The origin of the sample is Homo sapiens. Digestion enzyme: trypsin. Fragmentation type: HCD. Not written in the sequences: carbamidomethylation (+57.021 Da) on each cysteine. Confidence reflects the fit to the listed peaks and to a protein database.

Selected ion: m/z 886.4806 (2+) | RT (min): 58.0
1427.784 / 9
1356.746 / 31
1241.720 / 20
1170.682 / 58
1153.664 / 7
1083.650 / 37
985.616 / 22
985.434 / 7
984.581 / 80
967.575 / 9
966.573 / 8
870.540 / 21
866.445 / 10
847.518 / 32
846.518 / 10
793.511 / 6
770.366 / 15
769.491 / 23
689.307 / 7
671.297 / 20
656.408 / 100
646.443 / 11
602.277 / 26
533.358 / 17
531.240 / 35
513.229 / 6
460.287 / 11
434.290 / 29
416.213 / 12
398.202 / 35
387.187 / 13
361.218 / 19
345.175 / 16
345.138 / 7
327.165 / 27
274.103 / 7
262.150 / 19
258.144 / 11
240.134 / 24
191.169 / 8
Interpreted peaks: 262.150 (y2); 361.218 (y3); 460.287 (y4); 656.408 (y6); 769.491 (y7); 870.540 (y8); 984.581 (y9); 1083.650 (y10); 1170.682 (y11); 1241.720 (y12); 1356.746 (y13); 1427.784 (y14); 258.144 (b2); 345.175 (b3); 416.213 (b4); 531.240 (b5); 602.277 (b6); 689.307 (b7); 966.573 (y9-H2O); 1153.664 (y11-NH3); 240.134 (b2-H2O); 327.165 (b3-H2O); 398.202 (b4-H2O); 513.229 (b5-H2O); 671.297 (b7-H2O); 770.366 (b8-H2O); 274.103 (internal SAD); 345.138 (internal SADA); 387.187 (internal LSAD); 967.575 (y9-H2O+i)
Match: [+43.0058]-TLSADASVNTLPVVVSR, confident
Calculated monoisotopic mass: 1770.9476 Da; Error: -0.5 ppm; Matched intensity: 82%; From protein: La-related protein 4B (LARP4B, Q92615); Organism: Homo sapiens; Measured neutral mass: 1770.947 Da; Order not fixed by the main ion series: T1-L2, P12-V13, S16-R17